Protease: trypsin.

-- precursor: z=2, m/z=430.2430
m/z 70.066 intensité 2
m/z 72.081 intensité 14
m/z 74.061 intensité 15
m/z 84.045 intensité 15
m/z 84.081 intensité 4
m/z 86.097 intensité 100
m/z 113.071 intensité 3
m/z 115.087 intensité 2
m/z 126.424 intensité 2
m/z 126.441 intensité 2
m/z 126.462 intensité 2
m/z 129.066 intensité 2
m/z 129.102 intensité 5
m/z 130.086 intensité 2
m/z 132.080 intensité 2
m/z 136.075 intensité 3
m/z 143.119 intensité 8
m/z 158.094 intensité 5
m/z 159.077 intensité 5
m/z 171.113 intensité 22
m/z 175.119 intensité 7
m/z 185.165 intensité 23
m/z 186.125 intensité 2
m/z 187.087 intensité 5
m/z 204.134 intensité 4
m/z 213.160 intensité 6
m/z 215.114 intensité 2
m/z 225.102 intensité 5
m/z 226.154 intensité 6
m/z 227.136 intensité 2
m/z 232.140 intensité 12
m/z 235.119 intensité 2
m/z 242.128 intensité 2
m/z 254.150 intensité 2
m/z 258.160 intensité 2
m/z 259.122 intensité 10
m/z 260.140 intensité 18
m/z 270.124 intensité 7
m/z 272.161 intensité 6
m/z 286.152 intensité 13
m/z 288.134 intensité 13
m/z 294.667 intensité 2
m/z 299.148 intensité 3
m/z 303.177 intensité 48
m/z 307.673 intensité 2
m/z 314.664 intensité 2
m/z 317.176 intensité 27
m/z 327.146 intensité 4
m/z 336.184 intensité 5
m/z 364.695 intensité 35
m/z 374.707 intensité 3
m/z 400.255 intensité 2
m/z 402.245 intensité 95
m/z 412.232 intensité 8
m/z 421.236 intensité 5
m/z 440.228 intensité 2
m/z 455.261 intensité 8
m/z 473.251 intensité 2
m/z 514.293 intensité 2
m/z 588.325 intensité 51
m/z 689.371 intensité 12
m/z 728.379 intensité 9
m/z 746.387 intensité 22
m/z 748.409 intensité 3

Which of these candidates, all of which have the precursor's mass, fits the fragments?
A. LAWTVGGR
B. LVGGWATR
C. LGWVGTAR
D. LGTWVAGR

D

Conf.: 99%
Annotation: {"Imm-V": 72.081, "Imm-T": 74.061, "Imm-L/I": 86.097, "int(AG)": 129.066, "a2": 143.119, "y1-NH3": 158.094, "int(GT)": 159.077, "b2": 171.113, "y1": 175.119, "y2-NH3": 215.114, "y2": 232.140, "b3-H2O": 254.150, "int(TW-CO)": 260.140, "int(TW-H2O)": 270.124, "b3": 272.161, "y3-NH3": 286.152, "int(TW)": 288.134, "y5 2+": 294.667, "y3": 303.177, "y6-H2O 2+": 336.184, "y7-H2O 2+": 364.695, "y4": 402.245, "p-H2O 2+": 421.236, "b4-H2O": 440.228, "y5": 588.325, "y6": 689.371, "y7-H2O": 728.379, "y7": 746.387}